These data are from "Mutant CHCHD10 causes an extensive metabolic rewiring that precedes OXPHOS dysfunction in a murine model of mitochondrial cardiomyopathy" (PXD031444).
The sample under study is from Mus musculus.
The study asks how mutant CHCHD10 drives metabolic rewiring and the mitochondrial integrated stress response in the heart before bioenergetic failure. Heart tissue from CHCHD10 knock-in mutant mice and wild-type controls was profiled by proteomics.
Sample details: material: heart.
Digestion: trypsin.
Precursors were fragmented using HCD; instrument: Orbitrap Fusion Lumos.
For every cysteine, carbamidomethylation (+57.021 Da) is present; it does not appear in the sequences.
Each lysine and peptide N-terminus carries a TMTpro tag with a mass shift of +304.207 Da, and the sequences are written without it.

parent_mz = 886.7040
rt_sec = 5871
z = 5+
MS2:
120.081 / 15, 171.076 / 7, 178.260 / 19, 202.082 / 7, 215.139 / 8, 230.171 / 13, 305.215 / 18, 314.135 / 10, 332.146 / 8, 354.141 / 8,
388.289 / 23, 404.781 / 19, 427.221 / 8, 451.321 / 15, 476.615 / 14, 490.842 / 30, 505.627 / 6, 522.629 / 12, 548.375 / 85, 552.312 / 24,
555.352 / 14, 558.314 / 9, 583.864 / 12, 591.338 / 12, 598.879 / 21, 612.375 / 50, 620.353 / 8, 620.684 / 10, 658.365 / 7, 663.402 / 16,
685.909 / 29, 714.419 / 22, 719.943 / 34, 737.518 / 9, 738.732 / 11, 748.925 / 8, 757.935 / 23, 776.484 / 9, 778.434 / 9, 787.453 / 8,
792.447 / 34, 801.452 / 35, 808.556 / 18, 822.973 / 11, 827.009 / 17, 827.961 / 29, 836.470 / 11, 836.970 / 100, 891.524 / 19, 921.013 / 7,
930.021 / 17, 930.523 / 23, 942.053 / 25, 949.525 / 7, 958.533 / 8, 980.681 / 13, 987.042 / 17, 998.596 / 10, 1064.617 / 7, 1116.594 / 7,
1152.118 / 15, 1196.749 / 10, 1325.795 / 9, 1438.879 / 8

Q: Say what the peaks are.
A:
451.321: y1
548.375: y2
980.681: y3
490.842: y3(2+)
1196.749: y5
598.879: y5(2+)
1325.795: y6
663.402: y6(2+)
1438.879: y7
719.943: y7(2+)
776.484: y8(2+)
827.009: y9(2+)
891.524: y10(2+)
942.053: y11(2+)
998.596: y12(2+)
737.518: b1
808.556: b2
404.781: b2(2+)
555.352: b5(2+)
583.864: b6(2+)
612.375: b7(2+)
685.909: b8(2+)
714.419: b9(2+)
757.935: b10(2+)
801.452: b11(2+)
836.970: b12(2+)
930.021: b14(2+)
958.533: b15(2+)
987.042: b16(2+)
1116.594: b19(2+)
1152.118: b20(2+)
748.925: b10-H2O(2+)
792.447: b11-H2O(2+)
827.961: b12-H2O(2+)
921.013: b14-H2O(2+)
949.525: b15-H2O(2+)
202.082: SGG internal
215.139: IT internal
314.135: TET-H2O internal
332.146: TET internal
120.081: imm(F)
305.215: intact tag
930.523: b14(2+) 13C

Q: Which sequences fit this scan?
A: KAPGFGGFGSSAVSGGSTAAMITETIIETDKPK, 0.90

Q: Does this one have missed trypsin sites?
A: Yes, 1; the enzyme did not cut after K1.